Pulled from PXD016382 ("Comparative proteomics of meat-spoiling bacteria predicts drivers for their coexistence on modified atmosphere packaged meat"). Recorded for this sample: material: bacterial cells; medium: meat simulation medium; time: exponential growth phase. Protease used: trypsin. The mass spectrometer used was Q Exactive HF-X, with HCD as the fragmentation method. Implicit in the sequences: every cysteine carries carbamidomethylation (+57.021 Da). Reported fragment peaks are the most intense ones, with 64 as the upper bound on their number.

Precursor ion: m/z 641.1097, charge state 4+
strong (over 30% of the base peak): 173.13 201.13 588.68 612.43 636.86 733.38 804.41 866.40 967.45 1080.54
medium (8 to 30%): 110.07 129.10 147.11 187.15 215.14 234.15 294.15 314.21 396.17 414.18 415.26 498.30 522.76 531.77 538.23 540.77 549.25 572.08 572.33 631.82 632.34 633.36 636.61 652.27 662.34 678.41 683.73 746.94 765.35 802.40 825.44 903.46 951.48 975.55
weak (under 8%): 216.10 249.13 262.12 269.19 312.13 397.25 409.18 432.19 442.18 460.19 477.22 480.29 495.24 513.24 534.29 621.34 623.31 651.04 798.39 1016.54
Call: EFHVVADTGIHARPATLLVQTASK
Confidence in the match: 0.90
Calculated mass: 2560.3762 Da | Error: +13.1 ppm | Matched intensity: 27% | From protein: Phosphocarrier protein HPr (RAK27_07445, A0AAW9JPW0) | Protein positions: 5-28
Matched peaks: Imm-H at 110.07 | y1-H2O at 129.10 | y1 at 147.11 | y2 at 234.15 | a2 at 249.13 | b3-H2O at 396.17 | b3 at 414.18 | b4-H2O at 495.24 | y14^3 at 498.30 | y5 at 534.29 | y22^4 at 572.08 | y22^4 isotope at 572.33 | y17^3 at 588.68 | y6 at 633.36 | precursor-H2O^4 at 636.61 | precursor-NH3^4 at 636.86 | y13^2 at 678.41 | y20^3 at 683.73 | y14^2 at 746.94 | b7 at 798.39 | y19^2 at 975.55
Likely co-fragmented peptide: GGTNFAAIENMR (2+, m/z 640.81): b3 at 216.10 | b5 at 477.22 | y4 at 549.25 | y5 at 662.34 | y6 at 733.38 | y7 at 804.41 | y8 at 951.48